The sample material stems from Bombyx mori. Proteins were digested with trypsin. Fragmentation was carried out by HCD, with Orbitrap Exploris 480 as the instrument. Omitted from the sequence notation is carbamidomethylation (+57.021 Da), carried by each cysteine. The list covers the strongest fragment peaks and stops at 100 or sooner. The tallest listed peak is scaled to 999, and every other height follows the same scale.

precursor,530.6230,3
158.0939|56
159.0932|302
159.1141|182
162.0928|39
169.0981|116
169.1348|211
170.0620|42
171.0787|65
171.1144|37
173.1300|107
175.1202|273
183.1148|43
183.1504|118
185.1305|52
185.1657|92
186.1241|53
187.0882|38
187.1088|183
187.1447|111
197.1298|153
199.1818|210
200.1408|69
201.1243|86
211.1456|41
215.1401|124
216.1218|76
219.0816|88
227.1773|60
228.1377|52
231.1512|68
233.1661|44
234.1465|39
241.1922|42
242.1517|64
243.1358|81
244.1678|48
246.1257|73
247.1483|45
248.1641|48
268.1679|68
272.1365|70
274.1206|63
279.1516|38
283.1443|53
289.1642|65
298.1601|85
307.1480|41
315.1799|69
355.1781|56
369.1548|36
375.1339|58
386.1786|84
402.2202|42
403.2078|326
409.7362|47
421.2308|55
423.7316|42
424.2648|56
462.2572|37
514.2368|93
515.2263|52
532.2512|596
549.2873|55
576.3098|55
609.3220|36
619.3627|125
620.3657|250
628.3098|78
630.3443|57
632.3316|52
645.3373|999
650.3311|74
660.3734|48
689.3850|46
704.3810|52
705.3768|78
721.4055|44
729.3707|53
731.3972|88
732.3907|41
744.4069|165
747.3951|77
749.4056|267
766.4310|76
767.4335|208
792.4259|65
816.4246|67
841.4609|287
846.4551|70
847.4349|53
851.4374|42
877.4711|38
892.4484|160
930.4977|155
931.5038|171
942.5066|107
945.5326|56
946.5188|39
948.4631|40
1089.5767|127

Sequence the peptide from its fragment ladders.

The uncharged mass of the precursor at m/z 530.6230 (3+) is 1588.847 Da.

y series, C-terminal end first, starting from the mass of water plus a proton (19.018):
y1 175.1202: +156.1024 = R
y2 289.1642: +114.0440 = N
y3 403.2078: +114.0436 = N
y4 532.2512: +129.0434 = E
y5 645.3373: +113.0861 = L/I
y6 744.4069: +99.0696 = V
y7 841.4609: +97.0540 = P
y8 942.5066: +101.0457 = T
y9 1089.5767: +147.0701 = F
Delta (MH+ - last y): 500.28 = unidentified residues

b series (read from the N-terminus; start 1.007, a proton):
b2 187.1088: +186.1015 = a gap consistent with S + V
b? 749.4056: +562.2968 = unidentified residues
b? 846.4551: +97.0495 = P
b? 945.5326: +99.0775 = V

Across the two ladders, b 187.1088 to the complement of y 1089.5767: 314.18 = a gap consistent with K + W

Reading, N- to C-terminus: <gap 186.1015><gap 314.18>FTPVLENNR (unresolved stretches are given as masses). Each L may be isoleucine.

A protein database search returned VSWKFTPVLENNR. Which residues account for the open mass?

VS accounts for the 186.1015 gap (calc. 186.100).
WK accounts for the 314.18 gap (calc. 314.174).
Peptide mass: 1588.836 Da (calculated).

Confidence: secure, 99%
Fragment ions: 158.0939 = y1-NH3, 159.0932 = imm. W, 159.1141 = a2, 169.0981 = b2-H2O, 169.1348 = PV-CO internal, 175.1202 = y1, 187.1088 = b2, 197.1298 = PV internal, 215.1401 = LE-CO internal, 243.1358 = LE internal, 246.1257 = SW-CO internal, 272.1365 = y2-NH3, 274.1206 = SW internal, 289.1642 = y2, 355.1781 = b3-H2O, 386.1786 = y3-NH3, 403.2078 = y3, 421.2308 = y7++, 423.7316 = b7++, 514.2368 = y4-H2O, 515.2263 = y4-NH3, 532.2512 = y4, 549.2873 = SWKF internal, 628.3098 = y5-NH3, 630.3443 = b5-H2O, 645.3373 = y5, 721.4055 = a6, 731.3972 = b6-H2O, 744.4069 = y6, 749.4056 = b6, 841.4609 = y7, 846.4551 = b7, 942.5066 = y8, 945.5326 = b8, 1089.5767 = y9